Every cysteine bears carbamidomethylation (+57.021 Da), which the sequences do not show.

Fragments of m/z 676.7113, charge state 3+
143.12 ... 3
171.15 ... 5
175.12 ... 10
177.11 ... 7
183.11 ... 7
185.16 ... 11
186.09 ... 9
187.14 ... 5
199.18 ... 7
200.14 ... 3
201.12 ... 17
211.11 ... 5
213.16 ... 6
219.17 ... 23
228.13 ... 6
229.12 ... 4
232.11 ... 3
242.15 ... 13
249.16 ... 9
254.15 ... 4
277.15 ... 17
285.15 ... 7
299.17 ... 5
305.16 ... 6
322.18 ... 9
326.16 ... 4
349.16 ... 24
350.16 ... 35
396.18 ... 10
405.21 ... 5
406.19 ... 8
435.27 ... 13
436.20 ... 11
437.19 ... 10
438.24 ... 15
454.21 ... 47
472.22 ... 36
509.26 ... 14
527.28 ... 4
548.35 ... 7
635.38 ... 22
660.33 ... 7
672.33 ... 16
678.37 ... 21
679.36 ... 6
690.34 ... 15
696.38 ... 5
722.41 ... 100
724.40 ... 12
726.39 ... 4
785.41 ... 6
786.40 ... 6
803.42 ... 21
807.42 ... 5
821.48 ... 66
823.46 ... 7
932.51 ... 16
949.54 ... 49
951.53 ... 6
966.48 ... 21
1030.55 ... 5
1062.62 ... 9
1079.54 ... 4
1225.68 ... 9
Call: EVGQIYLYLQVSSLLFR
Probability: 99%
Other candidates: nothing close
Modifications: none; Chemical formula: C96H150N22O26; Error: +1.4 ppm; Intensity explained: 59%; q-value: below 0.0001; From protein: Integrin alpha-8 (ITGA8, P53708); Protein positions: 356-372; Organism: Homo sapiens; Residues the ladder does not order: E1-V2, G3-I5
Labelled peaks:
ion	m/z
y6	722.41
y7	821.48
y8	949.54
y5	635.38
b8	966.48
b7	803.42
a2	201.12
internal IY	277.15
y8-17	932.51
b6-18	672.33
b6	690.34
b5-18	509.26
y3	435.27
internal QI	242.15
b4-18	396.18
y1	175.12
internal GQ	186.09
y2	322.18
internal IY-28	249.16
y10	1225.68
y9	1062.62
internal VGQ	285.15
y4	548.35
internal QV	228.13
y2-17	305.16
b7-18	785.41
internal GQI	299.17
internal QIY	405.21
b2-18	211.11
b5	527.28
b2	229.12
internal QV-28	200.14

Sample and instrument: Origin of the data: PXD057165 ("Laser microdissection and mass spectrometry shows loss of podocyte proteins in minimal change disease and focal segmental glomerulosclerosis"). Source species: Homo sapiens. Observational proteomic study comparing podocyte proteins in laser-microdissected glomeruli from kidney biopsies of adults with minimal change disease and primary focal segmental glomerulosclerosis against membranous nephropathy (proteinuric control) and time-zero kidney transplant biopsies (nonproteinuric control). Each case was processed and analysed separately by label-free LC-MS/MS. Sample details: material: kidney glomeruli (laser-microdissected, FFPE biopsy); clinical group: membranous nephropathy. The digestion used trypsin. What were the spectra measured on? Q Exactive.